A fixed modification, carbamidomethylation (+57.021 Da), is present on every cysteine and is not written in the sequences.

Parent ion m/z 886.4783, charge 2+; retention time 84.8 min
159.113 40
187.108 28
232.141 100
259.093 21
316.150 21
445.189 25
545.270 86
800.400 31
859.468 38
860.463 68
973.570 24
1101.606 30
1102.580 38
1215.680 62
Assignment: SVEELLEISKVPTDGR [99%]
Modified residues: none
Molecular formula: C76H130N20O28
Calculated mass: 1770.9363 Da
Precursor error: +3.2 ppm
Matched intensity: 68%
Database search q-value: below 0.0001
Protein match: Carbamoyl phosphate synthase large chain (carB, A0AAJ5VEA5)
Residues: 416-431
Observed mass: 1770.942 Da
Peak annotations: {"159.11": "a2", "187.11": "b2", "232.14": "y2", "259.09": "int(EE)", "316.15": "b3", "445.19": "b4", "545.27": "y5", "800.40": "b7", "859.47": "y8", "1101.61": "y10"}

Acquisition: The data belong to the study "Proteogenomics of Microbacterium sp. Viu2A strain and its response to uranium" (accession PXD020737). The analysed material came from Microbacterium sp. Recorded for this sample: strain: Viu2A. Digested with trypsin. Recorded on Q Exactive HF.